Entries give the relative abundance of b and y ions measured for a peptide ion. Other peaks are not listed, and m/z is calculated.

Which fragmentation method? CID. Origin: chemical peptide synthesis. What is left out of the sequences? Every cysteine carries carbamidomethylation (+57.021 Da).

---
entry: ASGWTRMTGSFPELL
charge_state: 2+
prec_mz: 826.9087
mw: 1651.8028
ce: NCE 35
ions:
  - mz: 1494.741
    intensity: 0.01
    assignment: "y13"
  - mz: 1437.719
    intensity: 0.01
    assignment: "y12"
  - mz: 1408.631
    intensity: 0.05
    assignment: "b13"
  - mz: 1279.589
    intensity: 0.01
    assignment: "b12"
  - mz: 1251.640
    intensity: 0.05
    assignment: "y11"
  - mz: 1182.536
    intensity: 1.00
    assignment: "b11"
  - mz: 1150.593
    intensity: 0.03
    assignment: "y10"
  - mz: 1035.468
    intensity: 0.24
    assignment: "b10"
  - mz: 994.491
    intensity: 0.02
    assignment: "y9"
  - mz: 948.436
    intensity: 0.07
    assignment: "b9"
  - mz: 891.414
    intensity: 0.19
    assignment: "b8"
  - mz: 863.451
    intensity: 0.07
    assignment: "y8"
  - mz: 791.390
    intensity: 0.08
    assignment: "y14++"
  - mz: 790.366
    intensity: 0.13
    assignment: "b7"
  - mz: 762.403
    intensity: 0.15
    assignment: "y7"
  - mz: 761.361
    intensity: 0.89
    assignment: "b14++"
  - mz: 719.363
    intensity: 0.03
    assignment: "y12++"
  - mz: 704.819
    intensity: 0.37
    assignment: "b13++"
  - mz: 659.326
    intensity: 0.06
    assignment: "b6"
  - mz: 640.298
    intensity: 0.04
    assignment: "b12++"
  - mz: 626.324
    intensity: 0.04
    assignment: "y11++"
  - mz: 618.350
    intensity: 0.22
    assignment: "y5"
  - mz: 591.772
    intensity: 0.02
    assignment: "b11++"
  - mz: 518.237
    intensity: 0.01
    assignment: "b10++"
  - mz: 503.225
    intensity: 0.01
    assignment: "b5"
  - mz: 471.281
    intensity: 0.53
    assignment: "y4"
  - mz: 446.211
    intensity: 0.01
    assignment: "b8++"
  - mz: 402.177
    intensity: 0.01
    assignment: "b4"
  - mz: 374.229
    intensity: 0.03
    assignment: "y3"
  - mz: 245.186
    intensity: 0.01
    assignment: "y2"

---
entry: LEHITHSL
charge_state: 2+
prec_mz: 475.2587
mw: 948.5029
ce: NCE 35
ions:
  - mz: 836.426
    intensity: 0.03
    assignment: "y7"
  - mz: 818.416
    intensity: 0.01
    assignment: "b7"
  - mz: 731.383
    intensity: 0.12
    assignment: "b6"
  - mz: 707.383
    intensity: 0.24
    assignment: "y6"
  - mz: 594.325
    intensity: 0.04
    assignment: "b5"
  - mz: 570.325
    intensity: 0.16
    assignment: "y5"
  - mz: 493.277
    intensity: 0.08
    assignment: "b4"
  - mz: 457.241
    intensity: 0.46
    assignment: "y4"
  - mz: 418.717
    intensity: 0.35
    assignment: "y7++"
  - mz: 409.711
    intensity: 0.47
    assignment: "b7++"
  - mz: 380.193
    intensity: 0.21
    assignment: "b3"
  - mz: 366.195
    intensity: 0.09
    assignment: "b6++"
  - mz: 356.193
    intensity: 0.04
    assignment: "y3"
  - mz: 354.195
    intensity: 1.00
    assignment: "y6++"
  - mz: 297.666
    intensity: 0.04
    assignment: "b5++"
  - mz: 247.142
    intensity: 0.01
    assignment: "b4++"
  - mz: 243.134
    intensity: 0.09
    assignment: "b2"
  - mz: 219.134
    intensity: 0.13
    assignment: "y2"

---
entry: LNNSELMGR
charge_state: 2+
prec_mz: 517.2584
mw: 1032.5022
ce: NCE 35
ions:
  - mz: 920.425
    intensity: 0.12
    assignment: "y8"
  - mz: 859.398
    intensity: 0.01
    assignment: "b8"
  - mz: 806.383
    intensity: 1.00
    assignment: "y7"
  - mz: 802.376
    intensity: 0.09
    assignment: "b7"
  - mz: 692.340
    intensity: 0.51
    assignment: "y6"
  - mz: 671.336
    intensity: 0.08
    assignment: "b6"
  - mz: 605.308
    intensity: 0.43
    assignment: "y5"
  - mz: 558.252
    intensity: 0.14
    assignment: "b5"
  - mz: 476.265
    intensity: 0.53
    assignment: "y4"
  - mz: 460.716
    intensity: 0.12
    assignment: "y8++"
  - mz: 429.209
    intensity: 0.11
    assignment: "b4"
  - mz: 403.695
    intensity: 0.05
    assignment: "y7++"
  - mz: 363.181
    intensity: 0.45
    assignment: "y3"
  - mz: 346.673
    intensity: 0.01
    assignment: "y6++"
  - mz: 342.177
    intensity: 0.10
    assignment: "b3"
  - mz: 303.157
    intensity: 0.01
    assignment: "y5++"
  - mz: 232.140
    intensity: 0.33
    assignment: "y2"
  - mz: 228.134
    intensity: 0.39
    assignment: "b2"
  - mz: 175.119
    intensity: 0.04
    assignment: "y1"

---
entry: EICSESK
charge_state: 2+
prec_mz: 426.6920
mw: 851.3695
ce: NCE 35
ions:
  - mz: 723.334
    intensity: 0.07
    assignment: "y6"
  - mz: 706.271
    intensity: 0.07
    assignment: "b6"
  - mz: 619.239
    intensity: 0.12
    assignment: "b5"
  - mz: 610.250
    intensity: 0.32
    assignment: "y5"
  - mz: 490.197
    intensity: 0.02
    assignment: "b4"
  - mz: 450.219
    intensity: 1.00
    assignment: "y4"
  - mz: 403.165
    intensity: 0.10
    assignment: "b3"
  - mz: 363.187
    intensity: 0.43
    assignment: "y3"
  - mz: 362.171
    intensity: 0.09
    assignment: "y6++"
  - mz: 305.629
    intensity: 0.58
    assignment: "y5++"
  - mz: 243.134
    intensity: 0.07
    assignment: "b2"
  - mz: 234.145
    intensity: 0.20
    assignment: "y2"
  - mz: 147.113
    intensity: 0.09
    assignment: "y1"

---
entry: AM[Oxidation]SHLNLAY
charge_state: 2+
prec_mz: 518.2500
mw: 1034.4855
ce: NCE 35
ions:
  - mz: 964.456
    intensity: 0.01
    assignment: "y8"
  - mz: 854.419
    intensity: 1.00
    assignment: "b8"
  - mz: 817.420
    intensity: 0.01
    assignment: "y7"
  - mz: 783.382
    intensity: 0.23
    assignment: "b7"
  - mz: 730.388
    intensity: 0.01
    assignment: "y6"
  - mz: 670.298
    intensity: 0.04
    assignment: "b6"
  - mz: 593.329
    intensity: 0.01
    assignment: "y5"
  - mz: 556.255
    intensity: 0.02
    assignment: "b5"
  - mz: 480.245
    intensity: 0.01
    assignment: "y4"
  - mz: 443.171
    intensity: 0.02
    assignment: "b4"
  - mz: 427.713
    intensity: 0.67
    assignment: "b8++"
  - mz: 409.214
    intensity: 0.01
    assignment: "y7++"
  - mz: 392.195
    intensity: 0.12
    assignment: "b7++"
  - mz: 366.202
    intensity: 0.01
    assignment: "y3"
  - mz: 335.652
    intensity: 0.01
    assignment: "b6++"
  - mz: 306.112
    intensity: 0.01
    assignment: "b3"
  - mz: 253.118
    intensity: 0.10
    assignment: "y2"
  - mz: 222.089
    intensity: 0.01
    assignment: "b4++"
  - mz: 219.080
    intensity: 0.01
    assignment: "b2"
  - mz: 182.081
    intensity: 0.45
    assignment: "y1"

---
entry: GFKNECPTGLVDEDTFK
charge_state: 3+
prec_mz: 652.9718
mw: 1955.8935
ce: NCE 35
ions:
  - mz: 1221.600
    intensity: 0.02
    assignment: "y11"
  - mz: 1203.583
    intensity: 0.03
    assignment: "b11"
  - mz: 1124.547
    intensity: 0.02
    assignment: "y10"
  - mz: 1104.514
    intensity: 0.05
    assignment: "b10"
  - mz: 1023.499
    intensity: 0.17
    assignment: "y9"
  - mz: 991.430
    intensity: 0.04
    assignment: "b9"
  - mz: 966.478
    intensity: 0.10
    assignment: "y8"
  - mz: 950.443
    intensity: 0.01
    assignment: "y16++"
  - mz: 934.409
    intensity: 0.07
    assignment: "b8"
  - mz: 905.901
    intensity: 0.11
    assignment: "b16++"
  - mz: 876.909
    intensity: 0.13
    assignment: "y15++"
  - mz: 853.394
    intensity: 0.87
    assignment: "y7"
  - mz: 833.361
    intensity: 0.03
    assignment: "b7"
  - mz: 832.367
    intensity: 0.07
    assignment: "b15++"
  - mz: 812.862
    intensity: 0.06
    assignment: "y14++"
  - mz: 781.843
    intensity: 0.03
    assignment: "b14++"
  - mz: 754.325
    intensity: 1.00
    assignment: "y6"
  - mz: 736.308
    intensity: 0.34
    assignment: "b6"
  - mz: 724.330
    intensity: 0.04
    assignment: "b13++"
  - mz: 691.319
    intensity: 0.13
    assignment: "y12++"
  - mz: 639.298
    intensity: 0.20
    assignment: "y5"
  - mz: 611.304
    intensity: 0.53
    assignment: "y11++"
  - mz: 602.295
    intensity: 0.58
    assignment: "b11++"
  - mz: 576.278
    intensity: 0.10
    assignment: "b5"
  - mz: 552.761
    intensity: 0.67
    assignment: "b10++"
  - mz: 512.253
    intensity: 0.09
    assignment: "y9++"
  - mz: 510.256
    intensity: 0.09
    assignment: "y4"
  - mz: 496.219
    intensity: 0.06
    assignment: "b9++"
  - mz: 483.743
    intensity: 0.04
    assignment: "y8++"
  - mz: 467.708
    intensity: 0.17
    assignment: "b8++"
  - mz: 447.235
    intensity: 0.02
    assignment: "b4"
  - mz: 427.201
    intensity: 0.12
    assignment: "y7++"
  - mz: 417.184
    intensity: 0.03
    assignment: "b7++"
  - mz: 395.229
    intensity: 0.05
    assignment: "y3"
  - mz: 377.666
    intensity: 0.01
    assignment: "y6++"
  - mz: 368.658
    intensity: 0.04
    assignment: "b6++"
  - mz: 333.192
    intensity: 0.02
    assignment: "b3"
  - mz: 320.153
    intensity: 0.01
    assignment: "y5++"
  - mz: 294.181
    intensity: 0.02
    assignment: "y2"
  - mz: 205.097
    intensity: 0.01
    assignment: "b2"
  - mz: 198.118
    intensity: 0.01
    assignment: "y3++"

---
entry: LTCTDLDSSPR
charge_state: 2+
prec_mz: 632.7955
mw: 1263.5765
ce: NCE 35
ions:
  - mz: 1151.500
    intensity: 0.01
    assignment: "y10"
  - mz: 1090.472
    intensity: 0.01
    assignment: "b10"
  - mz: 1050.452
    intensity: 0.43
    assignment: "y9"
  - mz: 993.419
    intensity: 0.07
    assignment: "b9"
  - mz: 906.387
    intensity: 0.09
    assignment: "b8"
  - mz: 890.421
    intensity: 0.36
    assignment: "y8"
  - mz: 819.355
    intensity: 0.12
    assignment: "b7"
  - mz: 789.374
    intensity: 0.23
    assignment: "y7"
  - mz: 704.328
    intensity: 0.10
    assignment: "b6"
  - mz: 674.347
    intensity: 0.22
    assignment: "y6"
  - mz: 591.244
    intensity: 0.14
    assignment: "b5"
  - mz: 576.253
    intensity: 0.28
    assignment: "y10++"
  - mz: 561.263
    intensity: 0.26
    assignment: "y5"
  - mz: 525.730
    intensity: 1.00
    assignment: "y9++"
  - mz: 476.217
    intensity: 0.04
    assignment: "b4"
  - mz: 446.236
    intensity: 0.22
    assignment: "y4"
  - mz: 445.714
    intensity: 0.01
    assignment: "y8++"
  - mz: 375.170
    intensity: 0.04
    assignment: "b3"
  - mz: 359.204
    intensity: 0.15
    assignment: "y3"
  - mz: 281.135
    intensity: 0.01
    assignment: "y5++"
  - mz: 272.172
    intensity: 0.13
    assignment: "y2"
  - mz: 215.139
    intensity: 0.07
    assignment: "b2"

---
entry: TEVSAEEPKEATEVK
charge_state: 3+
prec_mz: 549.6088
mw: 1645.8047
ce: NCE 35
ions:
  - mz: 1401.638
    intensity: 0.01
    assignment: "b13"
  - mz: 1272.595
    intensity: 0.01
    assignment: "b12"
  - mz: 1230.621
    intensity: 0.01
    assignment: "y11"
  - mz: 1171.548
    intensity: 0.01
    assignment: "b11"
  - mz: 1159.584
    intensity: 0.01
    assignment: "y10"
  - mz: 1030.542
    intensity: 0.01
    assignment: "y9"
  - mz: 971.468
    intensity: 0.01
    assignment: "b9"
  - mz: 901.499
    intensity: 0.01
    assignment: "y8"
  - mz: 843.373
    intensity: 0.01
    assignment: "b8"
  - mz: 804.446
    intensity: 0.01
    assignment: "y7"
  - mz: 773.386
    intensity: 0.03
    assignment: "y14++"
  - mz: 750.857
    intensity: 0.01
    assignment: "b14++"
  - mz: 746.320
    intensity: 0.01
    assignment: "b7"
  - mz: 708.864
    intensity: 1.00
    assignment: "y13++"
  - mz: 701.323
    intensity: 0.03
    assignment: "b13++"
  - mz: 676.351
    intensity: 0.01
    assignment: "y6"
  - mz: 659.330
    intensity: 0.34
    assignment: "y12++"
  - mz: 636.801
    intensity: 0.01
    assignment: "b12++"
  - mz: 617.278
    intensity: 0.01
    assignment: "b6"
  - mz: 615.814
    intensity: 0.05
    assignment: "y11++"
  - mz: 586.278
    intensity: 0.01
    assignment: "b11++"
  - mz: 580.296
    intensity: 0.02
    assignment: "y10++"
  - mz: 547.309
    intensity: 0.01
    assignment: "y5"
  - mz: 515.774
    intensity: 0.01
    assignment: "y9++"
  - mz: 488.235
    intensity: 0.01
    assignment: "b5"
  - mz: 486.238
    intensity: 0.01
    assignment: "b9++"
  - mz: 476.271
    intensity: 0.01
    assignment: "y4"
  - mz: 451.253
    intensity: 0.02
    assignment: "y8++"
  - mz: 417.198
    intensity: 0.01
    assignment: "b4"
  - mz: 375.224
    intensity: 0.01
    assignment: "y3"
  - mz: 330.166
    intensity: 0.02
    assignment: "b3"
  - mz: 274.158
    intensity: 0.01
    assignment: "y5++"
  - mz: 246.181
    intensity: 0.02
    assignment: "y2"
  - mz: 231.098
    intensity: 0.12
    assignment: "b2"
  - mz: 188.116
    intensity: 0.01
    assignment: "y3++"

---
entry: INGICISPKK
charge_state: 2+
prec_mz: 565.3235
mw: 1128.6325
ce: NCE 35
ions:
  - mz: 1016.556
    intensity: 0.09
    assignment: "y9"
  - mz: 983.534
    intensity: 0.10
    assignment: "b9"
  - mz: 902.513
    intensity: 0.63
    assignment: "y8"
  - mz: 855.439
    intensity: 0.02
    assignment: "b8"
  - mz: 845.491
    intensity: 0.13
    assignment: "y7"
  - mz: 758.387
    intensity: 0.04
    assignment: "b7"
  - mz: 732.407
    intensity: 1.00
    assignment: "y6"
  - mz: 671.354
    intensity: 0.06
    assignment: "b6"
  - mz: 572.377
    intensity: 0.11
    assignment: "y5"
  - mz: 558.270
    intensity: 0.03
    assignment: "b5"
  - mz: 459.293
    intensity: 0.43
    assignment: "y4"
  - mz: 451.760
    intensity: 0.40
    assignment: "y8++"
  - mz: 423.249
    intensity: 0.04
    assignment: "y7++"
  - mz: 398.240
    intensity: 0.04
    assignment: "b4"
  - mz: 372.261
    intensity: 0.24
    assignment: "y3"
  - mz: 366.707
    intensity: 0.05
    assignment: "y6++"
  - mz: 285.156
    intensity: 0.16
    assignment: "b3"
  - mz: 275.208
    intensity: 0.04
    assignment: "y2"
  - mz: 228.134
    intensity: 0.10
    assignment: "b2"

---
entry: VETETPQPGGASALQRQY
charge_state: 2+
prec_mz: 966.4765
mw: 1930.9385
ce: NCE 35
ions:
  - mz: 1703.835
    intensity: 0.01
    assignment: "y16"
  - mz: 1622.813
    intensity: 0.04
    assignment: "b16"
  - mz: 1602.787
    intensity: 0.01
    assignment: "y15"
  - mz: 1473.745
    intensity: 0.08
    assignment: "y14"
  - mz: 1466.712
    intensity: 0.08
    assignment: "b15"
  - mz: 1372.697
    intensity: 0.59
    assignment: "y13"
  - mz: 1338.654
    intensity: 0.07
    assignment: "b14"
  - mz: 1275.644
    intensity: 0.03
    assignment: "y12"
  - mz: 1225.570
    intensity: 0.04
    assignment: "b13"
  - mz: 1154.532
    intensity: 0.04
    assignment: "b12"
  - mz: 1147.585
    intensity: 1.00
    assignment: "y11"
  - mz: 1067.500
    intensity: 0.07
    assignment: "b11"
  - mz: 1050.533
    intensity: 0.05
    assignment: "y10"
  - mz: 996.463
    intensity: 0.01
    assignment: "b10"
  - mz: 993.511
    intensity: 0.05
    assignment: "y9"
  - mz: 939.442
    intensity: 0.04
    assignment: "b9"
  - mz: 936.490
    intensity: 0.04
    assignment: "y8"
  - mz: 916.942
    intensity: 0.01
    assignment: "y17++"
  - mz: 882.420
    intensity: 0.01
    assignment: "b8"
  - mz: 875.940
    intensity: 0.30
    assignment: "b17++"
  - mz: 865.453
    intensity: 0.16
    assignment: "y7"
  - mz: 852.421
    intensity: 0.39
    assignment: "y16++"
  - mz: 811.910
    intensity: 0.03
    assignment: "b16++"
  - mz: 801.897
    intensity: 0.03
    assignment: "y15++"
  - mz: 785.368
    intensity: 0.19
    assignment: "b7"
  - mz: 778.421
    intensity: 0.08
    assignment: "y6"
  - mz: 737.376
    intensity: 0.29
    assignment: "y14++"
  - mz: 707.383
    intensity: 0.10
    assignment: "y5"
  - mz: 686.852
    intensity: 0.38
    assignment: "y13++"
  - mz: 657.309
    intensity: 0.01
    assignment: "b6"
  - mz: 638.326
    intensity: 0.01
    assignment: "y12++"
  - mz: 594.299
    intensity: 0.11
    assignment: "y4"
  - mz: 574.296
    intensity: 0.03
    assignment: "y11++"
  - mz: 560.256
    intensity: 0.10
    assignment: "b5"
  - mz: 497.259
    intensity: 0.01
    assignment: "y9++"
  - mz: 466.241
    intensity: 0.10
    assignment: "y3"
  - mz: 459.209
    intensity: 0.02
    assignment: "b4"
  - mz: 330.166
    intensity: 0.01
    assignment: "b3"
  - mz: 310.140
    intensity: 0.01
    assignment: "y2"

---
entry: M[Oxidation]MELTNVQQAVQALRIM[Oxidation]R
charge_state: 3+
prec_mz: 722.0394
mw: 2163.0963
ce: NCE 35
ions:
  - mz: 1542.853
    intensity: 0.01
    assignment: "y13"
  - mz: 1460.687
    intensity: 0.01
    assignment: "b13"
  - mz: 1428.810
    intensity: 0.01
    assignment: "y12"
  - mz: 1329.742
    intensity: 0.01
    assignment: "y11"
  - mz: 1261.592
    intensity: 0.01
    assignment: "b11"
  - mz: 1201.683
    intensity: 0.01
    assignment: "y10"
  - mz: 1162.523
    intensity: 0.01
    assignment: "b10"
  - mz: 1091.486
    intensity: 0.02
    assignment: "b9"
  - mz: 1073.625
    intensity: 0.02
    assignment: "y9"
  - mz: 1002.588
    intensity: 0.03
    assignment: "y8"
  - mz: 943.517
    intensity: 1.00
    assignment: "y16++"
  - mz: 903.519
    intensity: 0.07
    assignment: "y7"
  - mz: 878.996
    intensity: 0.37
    assignment: "y15++"
  - mz: 865.440
    intensity: 0.04
    assignment: "b15++"
  - mz: 835.369
    intensity: 0.06
    assignment: "b7"
  - mz: 822.454
    intensity: 0.58
    assignment: "y14++"
  - mz: 775.461
    intensity: 0.05
    assignment: "y6"
  - mz: 771.930
    intensity: 0.16
    assignment: "y13++"
  - mz: 736.300
    intensity: 0.05
    assignment: "b6"
  - mz: 714.909
    intensity: 0.13
    assignment: "y12++"
  - mz: 704.424
    intensity: 0.49
    assignment: "y5"
  - mz: 665.375
    intensity: 0.30
    assignment: "y11++"
  - mz: 622.258
    intensity: 0.09
    assignment: "b5"
  - mz: 601.345
    intensity: 0.09
    assignment: "y10++"
  - mz: 591.340
    intensity: 0.13
    assignment: "y4"
  - mz: 537.316
    intensity: 0.07
    assignment: "y9++"
  - mz: 521.210
    intensity: 0.07
    assignment: "b4"
  - mz: 452.263
    intensity: 0.06
    assignment: "y7++"
  - mz: 435.238
    intensity: 0.03
    assignment: "y3"
  - mz: 408.126
    intensity: 0.08
    assignment: "b3"
  - mz: 388.234
    intensity: 0.02
    assignment: "y6++"
  - mz: 322.154
    intensity: 0.01
    assignment: "y2"
  - mz: 296.173
    intensity: 0.01
    assignment: "y4++"
  - mz: 279.083
    intensity: 0.09
    assignment: "b2"
  - mz: 218.123
    intensity: 0.01
    assignment: "y3++"

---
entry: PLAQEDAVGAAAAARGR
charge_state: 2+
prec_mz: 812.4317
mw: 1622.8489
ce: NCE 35
ions:
  - mz: 1526.803
    intensity: 0.01
    assignment: "y16"
  - mz: 1449.745
    intensity: 0.05
    assignment: "b16"
  - mz: 1413.719
    intensity: 0.01
    assignment: "y15"
  - mz: 1392.723
    intensity: 0.07
    assignment: "b15"
  - mz: 1342.682
    intensity: 0.01
    assignment: "y14"
  - mz: 1236.622
    intensity: 0.01
    assignment: "b14"
  - mz: 1214.624
    intensity: 0.02
    assignment: "y13"
  - mz: 1165.585
    intensity: 0.01
    assignment: "b13"
  - mz: 1094.548
    intensity: 0.02
    assignment: "b12"
  - mz: 1085.581
    intensity: 0.10
    assignment: "y12"
  - mz: 1023.511
    intensity: 0.02
    assignment: "b11"
  - mz: 970.554
    intensity: 1.00
    assignment: "y11"
  - mz: 952.473
    intensity: 0.09
    assignment: "b10"
  - mz: 899.517
    intensity: 0.08
    assignment: "y10"
  - mz: 881.436
    intensity: 0.02
    assignment: "b9"
  - mz: 824.415
    intensity: 0.03
    assignment: "b8"
  - mz: 800.449
    intensity: 0.13
    assignment: "y9"
  - mz: 763.905
    intensity: 0.07
    assignment: "y16++"
  - mz: 743.427
    intensity: 0.08
    assignment: "y8"
  - mz: 725.376
    intensity: 0.08
    assignment: "b16++"
  - mz: 725.346
    intensity: 0.08
    assignment: "b7"
  - mz: 707.363
    intensity: 0.25
    assignment: "y15++"
  - mz: 696.865
    intensity: 0.01
    assignment: "b15++"
  - mz: 672.390
    intensity: 0.06
    assignment: "y7"
  - mz: 671.845
    intensity: 0.04
    assignment: "y14++"
  - mz: 654.309
    intensity: 0.56
    assignment: "b6"
  - mz: 607.815
    intensity: 0.03
    assignment: "y13++"
  - mz: 601.353
    intensity: 0.04
    assignment: "y6"
  - mz: 543.294
    intensity: 0.15
    assignment: "y12++"
  - mz: 539.282
    intensity: 0.09
    assignment: "b5"
  - mz: 530.316
    intensity: 0.03
    assignment: "y5"
  - mz: 485.781
    intensity: 0.50
    assignment: "y11++"
  - mz: 459.279
    intensity: 0.02
    assignment: "y4"
  - mz: 450.262
    intensity: 0.01
    assignment: "y10++"
  - mz: 410.240
    intensity: 0.09
    assignment: "b4"
  - mz: 400.728
    intensity: 0.02
    assignment: "y9++"
  - mz: 388.242
    intensity: 0.01
    assignment: "y3"
  - mz: 372.217
    intensity: 0.01
    assignment: "y8++"
  - mz: 282.181
    intensity: 0.04
    assignment: "b3"
  - mz: 232.140
    intensity: 0.01
    assignment: "y2"

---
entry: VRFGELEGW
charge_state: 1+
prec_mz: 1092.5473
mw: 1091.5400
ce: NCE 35
ions:
  - mz: 993.479
    intensity: 0.03
    assignment: "y8"
  - mz: 888.457
    intensity: 0.18
    assignment: "b8"
  - mz: 837.378
    intensity: 0.04
    assignment: "y7"
  - mz: 831.436
    intensity: 1.00
    assignment: "b7"
  - mz: 702.393
    intensity: 0.09
    assignment: "b6"
  - mz: 690.309
    intensity: 0.01
    assignment: "y6"
  - mz: 633.288
    intensity: 0.02
    assignment: "y5"
  - mz: 589.309
    intensity: 0.36
    assignment: "b5"
  - mz: 504.245
    intensity: 0.01
    assignment: "y4"
  - mz: 460.267
    intensity: 0.03
    assignment: "b4"
  - mz: 403.245
    intensity: 0.01
    assignment: "b3"
  - mz: 391.161
    intensity: 0.01
    assignment: "y3"

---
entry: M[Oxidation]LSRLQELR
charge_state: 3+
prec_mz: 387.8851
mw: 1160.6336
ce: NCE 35
ions:
  - mz: 874.445
    intensity: 0.01
    assignment: "b7"
  - mz: 745.403
    intensity: 0.01
    assignment: "b6"
  - mz: 658.388
    intensity: 0.01
    assignment: "y5"
  - mz: 617.344
    intensity: 0.01
    assignment: "b5"
  - mz: 545.304
    intensity: 0.02
    assignment: "y4"
  - mz: 507.806
    intensity: 0.21
    assignment: "y8++"
  - mz: 504.260
    intensity: 0.01
    assignment: "b4"
  - mz: 494.268
    intensity: 0.01
    assignment: "b8++"
  - mz: 451.264
    intensity: 1.00
    assignment: "y7++"
  - mz: 437.726
    intensity: 0.02
    assignment: "b7++"
  - mz: 417.246
    intensity: 0.10
    assignment: "y3"
  - mz: 348.159
    intensity: 0.01
    assignment: "b3"